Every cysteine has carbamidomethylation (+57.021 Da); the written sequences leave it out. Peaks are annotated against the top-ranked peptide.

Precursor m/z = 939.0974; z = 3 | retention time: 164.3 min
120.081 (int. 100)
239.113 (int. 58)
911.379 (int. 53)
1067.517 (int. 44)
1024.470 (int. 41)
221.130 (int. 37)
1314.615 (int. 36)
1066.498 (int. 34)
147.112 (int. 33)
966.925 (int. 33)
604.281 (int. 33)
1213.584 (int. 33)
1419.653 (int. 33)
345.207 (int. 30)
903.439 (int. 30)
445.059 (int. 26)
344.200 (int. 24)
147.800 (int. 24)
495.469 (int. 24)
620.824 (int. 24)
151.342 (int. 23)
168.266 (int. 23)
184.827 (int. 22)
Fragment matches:
147.112: y1
903.439: y8
1066.498: y9
1314.615: y11
239.113: b2
911.379: b8
1024.470: b9
120.081: imm. F
Candidate sequences:
#1 THPTDPDFLNSEFTFYDEDANLVK	0.90
Mods: none | Elemental formula: C127H179N29O44 | Calculated monoisotopic mass: 2814.2661 Da | Error: +1.5 ppm | Share of listed intensity explained: 47% | Backbone bonds with an ion: 7 of 23 | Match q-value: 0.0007 | Protein match: Tyrosinase copper-binding domain-containing protein (LOC112286873, A0A2K1K1L4)

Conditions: The origin of the sample is Physcomitrium patens. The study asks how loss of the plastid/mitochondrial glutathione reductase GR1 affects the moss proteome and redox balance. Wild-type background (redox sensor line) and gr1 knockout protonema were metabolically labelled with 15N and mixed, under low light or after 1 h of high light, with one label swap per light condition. Recorded for this sample: material: protonema; treatment: low light; mixed genotypes: wild type background (plastid roGFP2 sensor line) and gr1 knockout. The protease used was trypsin. Spectra were recorded on Q Exactive using HCD fragmentation.